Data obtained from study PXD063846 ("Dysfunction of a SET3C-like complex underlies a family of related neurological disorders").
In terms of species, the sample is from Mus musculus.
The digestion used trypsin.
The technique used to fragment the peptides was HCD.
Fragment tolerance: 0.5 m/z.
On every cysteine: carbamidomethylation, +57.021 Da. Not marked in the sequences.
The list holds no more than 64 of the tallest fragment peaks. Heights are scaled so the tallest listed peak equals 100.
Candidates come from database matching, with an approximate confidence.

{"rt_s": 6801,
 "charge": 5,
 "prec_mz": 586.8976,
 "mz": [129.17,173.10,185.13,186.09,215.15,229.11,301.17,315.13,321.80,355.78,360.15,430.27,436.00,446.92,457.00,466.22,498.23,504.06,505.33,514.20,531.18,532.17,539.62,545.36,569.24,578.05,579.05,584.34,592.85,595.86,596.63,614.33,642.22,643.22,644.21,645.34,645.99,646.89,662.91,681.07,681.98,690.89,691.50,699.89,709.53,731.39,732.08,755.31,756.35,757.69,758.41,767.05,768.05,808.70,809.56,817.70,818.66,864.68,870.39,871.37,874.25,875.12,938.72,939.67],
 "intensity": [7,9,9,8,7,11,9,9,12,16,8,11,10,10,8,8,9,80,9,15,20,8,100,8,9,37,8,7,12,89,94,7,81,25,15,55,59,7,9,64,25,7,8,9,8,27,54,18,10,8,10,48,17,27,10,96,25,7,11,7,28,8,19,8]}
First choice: HM(+15.99)DGGQIDGQEITATAVLAPW(+3.99)PRPPPR [probable]
Modified residues: oxidation on M2 and oxidation to kynurenine on W21 | Theoretical neutral mass: 2929.4505 Da | Cleavages seen: 16 of 26 | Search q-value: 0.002 | Source protein: RNA-binding protein with serine-rich domain 1 (Rnps1, Q99M28) | Protein positions: 222-248 | Taxon: Mus musculus | Precursor neutral mass: 2929.452 Da
Peak identities:
mz,ion
185.13,y3++
466.22,y4
504.06,y8++
595.86,y10++
645.34,y11++
681.07,y12++
731.39,y13++
767.05,y14++
817.70,y15++
874.25,y16++
938.72,y17++
457.00,b4
229.11,b4++
514.20,b5
642.22,b6
321.80,b6++
755.31,b7
870.39,b8
436.00,b8++
592.85,b11++
699.89,b13++
690.89,b13-H2O++
614.33,a6
539.62,y9++ or y15-H2O+++
643.22,b6 isotope
756.35,b7 isotope
871.37,b8 isotope